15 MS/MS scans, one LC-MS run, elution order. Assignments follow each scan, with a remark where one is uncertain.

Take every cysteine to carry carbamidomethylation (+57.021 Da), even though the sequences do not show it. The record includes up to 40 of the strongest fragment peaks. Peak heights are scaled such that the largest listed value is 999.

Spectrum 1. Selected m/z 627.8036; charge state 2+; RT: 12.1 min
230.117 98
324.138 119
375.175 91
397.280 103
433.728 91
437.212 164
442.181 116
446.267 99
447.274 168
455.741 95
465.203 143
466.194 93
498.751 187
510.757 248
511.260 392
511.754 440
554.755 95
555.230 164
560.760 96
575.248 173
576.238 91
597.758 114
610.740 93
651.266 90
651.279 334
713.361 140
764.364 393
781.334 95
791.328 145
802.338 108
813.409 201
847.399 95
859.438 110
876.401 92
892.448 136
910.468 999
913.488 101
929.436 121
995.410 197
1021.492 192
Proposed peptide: TDQPTEHWIK (0.90)
Annotated peaks:
ion	m/z
b4	442.181
y3	446.267
y7++	455.741
int(PTEH)	465.203
y8-H2O++	510.757
y8-NH3++	511.260
b9++	554.755
int(PTEHW)	651.279
int(PTEHWI)	764.364
b7-H2O	791.328
y6	813.409
y7-H2O	892.448
y7	910.468
b8	995.410
y8-NH3	1021.492

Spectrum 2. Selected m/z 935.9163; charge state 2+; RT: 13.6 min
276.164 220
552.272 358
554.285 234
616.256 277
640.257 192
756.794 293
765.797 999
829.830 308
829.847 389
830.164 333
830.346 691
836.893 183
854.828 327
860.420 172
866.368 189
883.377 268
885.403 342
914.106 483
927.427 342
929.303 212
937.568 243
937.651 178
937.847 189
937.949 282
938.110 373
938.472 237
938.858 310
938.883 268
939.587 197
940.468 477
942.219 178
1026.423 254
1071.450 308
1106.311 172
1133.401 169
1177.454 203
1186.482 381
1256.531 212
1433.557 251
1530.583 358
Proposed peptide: VIKPCSDTSESDFETR (0.99)
Annotated peaks:
ion	m/z
y2	276.164
y4	552.272
y13-H2O++	756.794
y13++	765.797
y14++	829.847
y14++ 13C	830.346
y7	883.377
y9	1071.450
y10	1186.482
y12	1433.557
y13	1530.583

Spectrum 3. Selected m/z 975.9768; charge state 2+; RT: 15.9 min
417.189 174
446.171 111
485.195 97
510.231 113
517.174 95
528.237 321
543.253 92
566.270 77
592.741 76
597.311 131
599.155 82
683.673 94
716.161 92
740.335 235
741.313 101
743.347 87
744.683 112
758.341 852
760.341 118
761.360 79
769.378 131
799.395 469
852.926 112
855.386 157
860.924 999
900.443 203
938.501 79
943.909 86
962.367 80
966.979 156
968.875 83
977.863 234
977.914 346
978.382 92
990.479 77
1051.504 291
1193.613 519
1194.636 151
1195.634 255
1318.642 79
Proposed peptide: VMPSQSQPPVTPSQSQPR (0.90)
Annotated peaks:
ion	m/z
int(PSQSQ)	528.237
b5	543.253
y11++	597.311
b7-H2O	740.335
b7-NH3	741.313
b7	758.341
y7	799.395
b8	855.386
y16++	860.924
y8	900.443
precursor-H2O++	966.979
b10	1051.504
y11	1193.613

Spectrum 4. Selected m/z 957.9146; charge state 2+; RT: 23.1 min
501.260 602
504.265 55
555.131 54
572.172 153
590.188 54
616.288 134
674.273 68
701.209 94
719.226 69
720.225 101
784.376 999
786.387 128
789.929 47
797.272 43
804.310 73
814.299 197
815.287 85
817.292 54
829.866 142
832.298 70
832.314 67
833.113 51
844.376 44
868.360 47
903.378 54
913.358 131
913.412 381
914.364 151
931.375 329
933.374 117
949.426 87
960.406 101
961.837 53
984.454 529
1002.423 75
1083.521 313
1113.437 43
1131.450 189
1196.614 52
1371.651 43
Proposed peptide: EQCGDELVAEPADPGEAK (0.90)
Annotated peaks:
ion	m/z
y5	501.260
b5-H2O	572.172
b5	590.188
y6	616.288
b6-H2O	701.209
b6	719.226
y8	784.376
a7	804.310
b7-H2O	814.299
b7-NH3	815.287
b7	832.314
a8	903.378
b8-H2O	913.358
y9	913.412
b8-NH3	914.364
b8	931.375
y10	984.454
b9	1002.423
y11	1083.521
b10-H2O	1113.437
b10	1131.450
y12	1196.614

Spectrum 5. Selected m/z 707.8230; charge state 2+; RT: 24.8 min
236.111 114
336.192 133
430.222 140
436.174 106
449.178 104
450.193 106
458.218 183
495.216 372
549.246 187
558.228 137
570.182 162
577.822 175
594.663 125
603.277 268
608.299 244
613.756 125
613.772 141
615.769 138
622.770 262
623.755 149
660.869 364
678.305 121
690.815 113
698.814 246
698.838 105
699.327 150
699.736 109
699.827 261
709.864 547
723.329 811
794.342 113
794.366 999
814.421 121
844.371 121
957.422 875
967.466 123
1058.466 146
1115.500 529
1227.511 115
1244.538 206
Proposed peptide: GIEGTYADLCTSK (0.99)
Annotated peaks:
ion	m/z
a5	430.222
b5	458.218
y4	495.216
y10-H2O++	549.246
b6-H2O	603.277
y5	608.299
y11-H2O++	613.772
y11++	622.770
precursor-H2O++	698.814
y6	723.329
y7	794.366
y8	957.422
y9	1058.466
y10	1115.500
y11-NH3	1227.511
y11	1244.538

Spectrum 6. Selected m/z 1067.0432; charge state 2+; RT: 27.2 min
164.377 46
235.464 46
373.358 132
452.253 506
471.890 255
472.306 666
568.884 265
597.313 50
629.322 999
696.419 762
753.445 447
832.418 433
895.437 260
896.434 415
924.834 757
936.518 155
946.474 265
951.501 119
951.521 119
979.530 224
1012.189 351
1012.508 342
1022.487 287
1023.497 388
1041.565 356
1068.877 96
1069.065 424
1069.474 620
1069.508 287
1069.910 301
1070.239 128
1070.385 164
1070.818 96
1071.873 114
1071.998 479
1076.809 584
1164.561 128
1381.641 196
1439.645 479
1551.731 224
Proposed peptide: LEQVILGSEAAQQHPEEVR (0.90)
Annotated peaks:
ion	m/z
b4-H2O	452.253
y5	629.322
b6	696.419
b7	753.445
y15++	832.418
b9-H2O	951.521
y8	1022.487
y10	1164.561

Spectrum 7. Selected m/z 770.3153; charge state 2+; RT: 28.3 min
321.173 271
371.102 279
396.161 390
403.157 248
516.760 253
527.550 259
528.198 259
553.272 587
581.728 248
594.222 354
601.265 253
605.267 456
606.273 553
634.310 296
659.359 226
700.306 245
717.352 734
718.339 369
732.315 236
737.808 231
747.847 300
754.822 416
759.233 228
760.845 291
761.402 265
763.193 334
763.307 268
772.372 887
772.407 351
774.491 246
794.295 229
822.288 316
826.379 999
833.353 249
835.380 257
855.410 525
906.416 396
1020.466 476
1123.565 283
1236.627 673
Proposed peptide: [-17.0265]-QHFCEHIDEWR (0.90)
Annotated peaks:
ion	m/z
b3	396.161
y4	605.267
y5	718.339
a6	794.295
b6	822.288
y6	855.410

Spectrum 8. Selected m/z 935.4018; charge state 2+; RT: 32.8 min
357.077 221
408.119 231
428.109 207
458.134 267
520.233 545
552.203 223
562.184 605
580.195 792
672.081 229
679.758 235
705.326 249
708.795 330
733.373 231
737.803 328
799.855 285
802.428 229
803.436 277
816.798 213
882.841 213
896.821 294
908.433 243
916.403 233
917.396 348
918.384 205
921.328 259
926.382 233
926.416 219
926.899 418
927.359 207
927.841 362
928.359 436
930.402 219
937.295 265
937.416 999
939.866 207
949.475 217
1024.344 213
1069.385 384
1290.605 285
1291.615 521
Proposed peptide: SCGSSTPDEFPTDIAGTK (0.60); or something else (0.40)
Annotated peaks:
ion	m/z
b6-H2O	562.184
b6	580.195
y8	802.428
b9	921.328
precursor-H2O++	926.416
precursor-NH3++	926.899
y12	1290.605

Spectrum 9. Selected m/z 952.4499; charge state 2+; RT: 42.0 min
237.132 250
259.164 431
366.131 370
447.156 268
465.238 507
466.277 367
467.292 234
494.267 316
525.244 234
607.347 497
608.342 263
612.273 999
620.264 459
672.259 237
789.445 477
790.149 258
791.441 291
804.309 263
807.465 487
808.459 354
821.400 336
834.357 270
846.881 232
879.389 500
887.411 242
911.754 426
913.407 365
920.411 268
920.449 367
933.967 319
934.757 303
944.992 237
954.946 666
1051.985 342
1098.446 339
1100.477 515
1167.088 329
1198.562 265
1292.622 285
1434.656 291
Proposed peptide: DVLHM[+15.9949]PGFLAGQCDLSK (0.90)
Annotated peaks:
ion	m/z
b4	465.238
b5	612.273
b16++	879.389
b8	913.407
y12	1292.622

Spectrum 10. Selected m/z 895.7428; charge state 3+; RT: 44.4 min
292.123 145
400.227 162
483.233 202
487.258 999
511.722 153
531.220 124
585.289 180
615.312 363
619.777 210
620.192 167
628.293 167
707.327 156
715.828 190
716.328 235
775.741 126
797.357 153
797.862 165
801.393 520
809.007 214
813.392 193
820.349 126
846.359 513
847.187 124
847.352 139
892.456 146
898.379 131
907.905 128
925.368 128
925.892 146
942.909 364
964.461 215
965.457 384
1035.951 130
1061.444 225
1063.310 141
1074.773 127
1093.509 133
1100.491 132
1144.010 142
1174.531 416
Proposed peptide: LLCQDSESQIQQYQYWQSPQR (0.90)
Annotated peaks:
ion	m/z
y3	400.227
y4	487.258
y5	615.312
y9-NH3++	619.777
y9++	628.293
y6	801.393
y19+++	820.349
b7	846.359
y7	964.461
b9	1061.444
b10	1174.531

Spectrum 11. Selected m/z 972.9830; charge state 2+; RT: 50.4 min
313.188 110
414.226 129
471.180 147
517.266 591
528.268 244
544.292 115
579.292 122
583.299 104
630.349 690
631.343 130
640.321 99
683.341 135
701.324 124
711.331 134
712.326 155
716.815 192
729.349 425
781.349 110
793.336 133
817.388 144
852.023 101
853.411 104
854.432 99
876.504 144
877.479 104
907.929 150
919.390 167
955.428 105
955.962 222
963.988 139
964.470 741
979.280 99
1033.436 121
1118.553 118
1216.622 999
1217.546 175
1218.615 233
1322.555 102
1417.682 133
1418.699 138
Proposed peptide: LQATNSNPENFVLDINR (0.90)
Annotated peaks:
ion	m/z
b3	313.188
b4	414.226
y4	517.266
b5	528.268
y5	630.349
b7-H2O	711.331
b7-NH3	712.326
b7	729.349
y7	876.504
y16-NH3++	907.929
b9	955.428
precursor-H2O++	963.988
precursor-NH3++	964.470
y10	1216.622
y12	1417.682

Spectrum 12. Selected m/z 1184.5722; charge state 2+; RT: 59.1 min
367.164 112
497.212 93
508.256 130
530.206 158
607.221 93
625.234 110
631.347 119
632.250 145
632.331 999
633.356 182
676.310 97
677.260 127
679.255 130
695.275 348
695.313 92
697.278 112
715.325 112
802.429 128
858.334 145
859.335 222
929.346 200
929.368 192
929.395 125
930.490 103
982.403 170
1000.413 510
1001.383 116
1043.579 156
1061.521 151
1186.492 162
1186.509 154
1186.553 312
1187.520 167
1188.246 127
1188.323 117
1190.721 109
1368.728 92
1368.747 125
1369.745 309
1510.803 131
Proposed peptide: TFCGSAAYAAPEVLQGIPYQPK (0.90)
Annotated peaks:
ion	m/z
y5	632.331
b7-H2O	677.260
b7	695.275
y7	802.429
b8	858.334
b9	929.395
y8	930.490
b10-H2O	982.403
b10	1000.413
y9	1043.579
y12	1368.747
y14	1510.803

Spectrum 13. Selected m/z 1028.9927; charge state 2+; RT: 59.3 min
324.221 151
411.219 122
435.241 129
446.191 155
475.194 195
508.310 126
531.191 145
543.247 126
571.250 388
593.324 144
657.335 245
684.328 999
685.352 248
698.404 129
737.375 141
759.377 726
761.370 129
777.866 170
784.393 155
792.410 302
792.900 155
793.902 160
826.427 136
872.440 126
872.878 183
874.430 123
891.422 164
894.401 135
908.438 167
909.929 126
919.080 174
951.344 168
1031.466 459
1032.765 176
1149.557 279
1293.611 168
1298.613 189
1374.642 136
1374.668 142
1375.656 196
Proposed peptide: IEACPIPQFAGNPPMTWK (0.60); or something else (0.40)
Annotated peaks:
ion	m/z
b5	571.250
b6	684.328
y6	759.377
y14++	792.410
b8-H2O	891.422
b12	1298.613

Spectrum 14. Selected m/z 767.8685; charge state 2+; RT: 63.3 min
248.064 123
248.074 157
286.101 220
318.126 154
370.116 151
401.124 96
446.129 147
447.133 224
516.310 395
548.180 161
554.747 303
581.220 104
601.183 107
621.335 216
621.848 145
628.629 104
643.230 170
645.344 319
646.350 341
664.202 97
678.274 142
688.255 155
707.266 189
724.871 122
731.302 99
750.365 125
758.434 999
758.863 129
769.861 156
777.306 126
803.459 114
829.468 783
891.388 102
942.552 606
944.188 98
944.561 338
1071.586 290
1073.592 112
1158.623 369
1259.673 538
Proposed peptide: DCTSELALELIDR (0.99)
Annotated peaks:
ion	m/z
a2	248.064
int(TSE)	318.126
b4-H2O	446.129
y4	516.310
y11-H2O++	621.335
y5	645.344
b6-H2O	688.255
y6	758.434
precursor-H2O++	758.863
b7	777.306
y7	829.468
y8	942.552
y9	1071.586
y10	1158.623
y11	1259.673

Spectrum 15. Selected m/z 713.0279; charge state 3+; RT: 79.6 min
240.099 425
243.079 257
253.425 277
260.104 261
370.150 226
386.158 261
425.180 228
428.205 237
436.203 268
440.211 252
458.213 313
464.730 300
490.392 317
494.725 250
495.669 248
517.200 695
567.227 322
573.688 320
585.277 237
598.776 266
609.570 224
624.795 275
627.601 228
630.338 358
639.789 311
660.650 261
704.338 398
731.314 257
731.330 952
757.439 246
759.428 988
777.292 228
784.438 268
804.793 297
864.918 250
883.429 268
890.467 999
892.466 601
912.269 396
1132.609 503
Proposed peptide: MQQEITFQQIMSQIANVK (0.90)
Annotated peaks:
ion	m/z
b2-NH3	243.079
b2	260.104
b3-H2O	370.150
b4	517.200
y11++	630.338
b6	731.330
y7	759.428
y8	890.467

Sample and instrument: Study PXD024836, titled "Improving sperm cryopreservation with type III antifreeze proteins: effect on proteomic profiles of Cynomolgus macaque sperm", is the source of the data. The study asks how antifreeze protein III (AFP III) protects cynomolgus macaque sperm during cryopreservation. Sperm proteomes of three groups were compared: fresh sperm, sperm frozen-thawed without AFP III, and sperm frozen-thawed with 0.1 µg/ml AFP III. The sample: organism: Macaca fascicularis; material: sperm. Digested with trypsin. Instrument: timsTOF Pro.